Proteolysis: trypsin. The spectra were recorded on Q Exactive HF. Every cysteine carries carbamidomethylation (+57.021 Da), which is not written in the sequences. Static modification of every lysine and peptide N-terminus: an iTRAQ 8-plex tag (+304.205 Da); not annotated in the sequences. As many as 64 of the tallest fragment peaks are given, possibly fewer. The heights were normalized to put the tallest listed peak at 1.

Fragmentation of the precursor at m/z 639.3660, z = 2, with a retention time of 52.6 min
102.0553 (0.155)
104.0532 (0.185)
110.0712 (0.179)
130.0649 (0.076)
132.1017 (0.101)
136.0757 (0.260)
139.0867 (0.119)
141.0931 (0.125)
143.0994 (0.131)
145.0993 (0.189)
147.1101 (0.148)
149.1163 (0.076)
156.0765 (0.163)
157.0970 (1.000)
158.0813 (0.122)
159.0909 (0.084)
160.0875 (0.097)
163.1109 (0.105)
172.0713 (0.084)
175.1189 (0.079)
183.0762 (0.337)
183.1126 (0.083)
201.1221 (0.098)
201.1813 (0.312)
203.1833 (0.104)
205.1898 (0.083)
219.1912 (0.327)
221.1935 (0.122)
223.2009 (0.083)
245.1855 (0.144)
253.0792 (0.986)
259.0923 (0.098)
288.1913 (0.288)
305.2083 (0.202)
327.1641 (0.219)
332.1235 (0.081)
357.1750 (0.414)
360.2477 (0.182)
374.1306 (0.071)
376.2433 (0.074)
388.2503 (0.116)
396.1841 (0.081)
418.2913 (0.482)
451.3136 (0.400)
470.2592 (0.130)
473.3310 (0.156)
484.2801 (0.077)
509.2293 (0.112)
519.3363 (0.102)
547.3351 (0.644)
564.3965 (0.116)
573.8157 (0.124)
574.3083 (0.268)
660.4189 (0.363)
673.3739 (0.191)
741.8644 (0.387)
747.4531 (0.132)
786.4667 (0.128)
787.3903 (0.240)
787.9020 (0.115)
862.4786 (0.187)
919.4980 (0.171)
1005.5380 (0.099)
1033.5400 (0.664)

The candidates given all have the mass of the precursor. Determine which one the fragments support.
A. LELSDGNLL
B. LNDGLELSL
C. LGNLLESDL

LELSDGNLL, candidate A. Matches among the b and y ions: 9 for A, 2 for B and 2 for C.

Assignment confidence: 99%
Labelled peaks:
  132.1017 y1 +L
  245.1855 y2 +L
  418.2913 b1 +L
  547.3351 b2 +E
  660.4189 b3 +L
  747.4531 b4 +S
  862.4786 b5 +D
  919.4980 b6 +G
  1033.5400 b7 +N
  519.3363 a2
  374.1306 int SDGN
  102.0553 imm E
  305.2083 cleaved tag